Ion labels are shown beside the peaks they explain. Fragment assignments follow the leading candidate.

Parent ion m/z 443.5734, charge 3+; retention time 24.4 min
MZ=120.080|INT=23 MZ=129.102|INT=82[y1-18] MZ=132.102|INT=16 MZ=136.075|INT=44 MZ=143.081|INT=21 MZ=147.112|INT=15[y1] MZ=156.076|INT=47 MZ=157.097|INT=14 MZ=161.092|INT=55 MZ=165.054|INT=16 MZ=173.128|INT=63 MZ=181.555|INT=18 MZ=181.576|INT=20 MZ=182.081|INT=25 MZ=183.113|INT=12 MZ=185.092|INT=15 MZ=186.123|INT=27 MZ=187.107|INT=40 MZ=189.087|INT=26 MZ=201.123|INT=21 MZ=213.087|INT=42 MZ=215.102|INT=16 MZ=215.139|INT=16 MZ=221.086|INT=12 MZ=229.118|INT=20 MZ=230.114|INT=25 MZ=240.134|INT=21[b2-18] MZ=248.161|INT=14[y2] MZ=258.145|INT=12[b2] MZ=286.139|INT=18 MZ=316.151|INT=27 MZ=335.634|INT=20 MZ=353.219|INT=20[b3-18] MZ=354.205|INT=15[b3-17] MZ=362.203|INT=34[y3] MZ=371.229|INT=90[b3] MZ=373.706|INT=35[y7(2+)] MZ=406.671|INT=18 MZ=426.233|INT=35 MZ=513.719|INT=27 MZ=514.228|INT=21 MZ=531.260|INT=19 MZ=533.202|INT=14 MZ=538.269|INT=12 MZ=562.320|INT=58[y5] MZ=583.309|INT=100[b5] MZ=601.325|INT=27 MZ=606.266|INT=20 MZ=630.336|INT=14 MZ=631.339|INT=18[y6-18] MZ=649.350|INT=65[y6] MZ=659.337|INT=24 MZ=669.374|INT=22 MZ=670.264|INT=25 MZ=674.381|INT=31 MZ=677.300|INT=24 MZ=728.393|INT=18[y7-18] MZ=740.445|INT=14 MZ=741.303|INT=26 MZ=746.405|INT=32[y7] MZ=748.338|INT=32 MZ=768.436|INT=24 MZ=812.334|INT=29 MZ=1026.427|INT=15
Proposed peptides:
* KEIPDPSSINTK - 99%
Calculated monoisotopic mass: 1327.6983 Da; Precursor mass error: +0.0 ppm; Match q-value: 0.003; From protein: Plasma membrane calcium-transporting ATPase 2 (ATP2B2, Q01814); Organism: Homo sapiens; Precursor neutral mass: 1327.698 Da

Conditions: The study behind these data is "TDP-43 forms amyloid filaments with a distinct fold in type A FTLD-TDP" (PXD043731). Material from Homo sapiens was analysed. The proteins underwent chymotrypsin digestion. The fragmentation method was HCD, and the measurements were made on Orbitrap Eclipse.